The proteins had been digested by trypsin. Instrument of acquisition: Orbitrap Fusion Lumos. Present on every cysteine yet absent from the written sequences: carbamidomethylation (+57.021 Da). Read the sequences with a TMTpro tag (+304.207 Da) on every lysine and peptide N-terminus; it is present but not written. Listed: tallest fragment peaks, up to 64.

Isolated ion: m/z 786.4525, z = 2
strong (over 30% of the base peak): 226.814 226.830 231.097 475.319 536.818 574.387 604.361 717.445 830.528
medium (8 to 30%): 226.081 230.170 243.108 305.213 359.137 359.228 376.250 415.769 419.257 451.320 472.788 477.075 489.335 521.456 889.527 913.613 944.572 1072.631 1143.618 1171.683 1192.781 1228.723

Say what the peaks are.
717.45 b4
830.53 b5
231.10 y2
604.36 b3
944.57 b6
1228.72 b9
243.11 NQ internal
305.21 tag ion
1072.63 b7
489.34 b2
376.25 b1

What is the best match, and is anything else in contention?
AIDLLNQVGIPD
Posterior probability: 0.99

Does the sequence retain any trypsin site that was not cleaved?
No.